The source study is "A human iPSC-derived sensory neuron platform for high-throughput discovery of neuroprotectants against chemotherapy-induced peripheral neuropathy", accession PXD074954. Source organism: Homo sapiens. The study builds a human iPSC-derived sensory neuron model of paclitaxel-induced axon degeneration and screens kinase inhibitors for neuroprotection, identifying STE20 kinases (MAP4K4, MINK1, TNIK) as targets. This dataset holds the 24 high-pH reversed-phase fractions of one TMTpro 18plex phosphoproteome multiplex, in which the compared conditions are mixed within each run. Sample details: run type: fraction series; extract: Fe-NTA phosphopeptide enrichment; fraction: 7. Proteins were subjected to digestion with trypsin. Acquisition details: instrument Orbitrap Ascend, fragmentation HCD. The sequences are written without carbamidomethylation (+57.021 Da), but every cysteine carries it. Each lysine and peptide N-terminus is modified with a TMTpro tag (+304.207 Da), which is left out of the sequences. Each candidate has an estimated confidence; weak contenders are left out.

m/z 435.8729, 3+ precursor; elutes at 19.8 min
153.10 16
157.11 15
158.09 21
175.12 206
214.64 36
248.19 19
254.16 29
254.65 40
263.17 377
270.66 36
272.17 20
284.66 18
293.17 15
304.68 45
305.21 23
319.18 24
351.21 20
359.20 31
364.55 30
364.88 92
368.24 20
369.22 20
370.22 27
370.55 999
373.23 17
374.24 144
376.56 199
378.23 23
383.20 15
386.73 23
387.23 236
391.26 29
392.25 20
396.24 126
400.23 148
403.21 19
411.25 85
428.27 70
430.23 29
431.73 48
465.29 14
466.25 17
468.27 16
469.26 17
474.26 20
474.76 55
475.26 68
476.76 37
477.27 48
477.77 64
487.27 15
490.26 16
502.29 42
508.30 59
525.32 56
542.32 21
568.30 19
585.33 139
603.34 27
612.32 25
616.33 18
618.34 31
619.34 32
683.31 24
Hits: {"S[+79.9663]QT[+79.9663]PPRR": "high"}
Modified residues: phosphorylation on S1 and phosphorylation on T3
Theoretical neutral mass: 1304.5964 Da
Mass error: +0.4 ppm
Explained intensity: 27%
Bonds covered: 3 of 6
Protein's organism: Homo sapiens
Observed mass: 1304.597 Da
Order taken from the database: S1-T3, P5-R6
Identified fragments:
153.10 16 unassigned
157.11 15 y1-H2O+
158.09 21 y1-NH3+
175.12 206 y1+
214.64 36 y3++
248.19 19 unassigned
254.16 29 unassigned
254.65 40 y4-NH3++
263.17 377 y4++
270.66 36 unassigned
272.17 20 unassigned
284.66 18 unassigned
293.17 15 unassigned
304.68 45 y5-H3PO4++
305.21 23 cleaved tag
319.18 24 unassigned
351.21 20 internal PPR
359.20 31 unassigned
364.55 30 unassigned
364.88 92 unassigned
368.24 20 unassigned
369.22 20 unassigned
370.22 27 unassigned
370.55 999 unassigned
373.23 17 unassigned
374.24 144 unassigned
376.56 199 unassigned
378.23 23 unassigned
383.20 15 unassigned
386.73 23 unassigned
387.23 236 unassigned
391.26 29 unassigned
392.25 20 unassigned
396.24 126 unassigned
400.23 148 unassigned
403.21 19 prec-H3PO4+++
411.25 85 y3-NH3+
428.27 70 y3+
430.23 29 unassigned
431.73 48 unassigned
465.29 14 unassigned
466.25 17 unassigned
468.27 16 unassigned
469.26 17 unassigned
474.26 20 unassigned
474.76 55 unassigned
475.26 68 unassigned
476.76 37 unassigned
477.27 48 unassigned
477.77 64 unassigned
487.27 15 unassigned
490.26 16 unassigned
502.29 42 b2-H3PO4+
508.30 59 y4-NH3+
525.32 56 y4+
542.32 21 unassigned
568.30 19 unassigned
585.33 139 unassigned
603.34 27 unassigned
612.32 25 unassigned
616.33 18 unassigned
618.34 31 unassigned
619.34 32 unassigned
683.31 24 b3-H3PO4+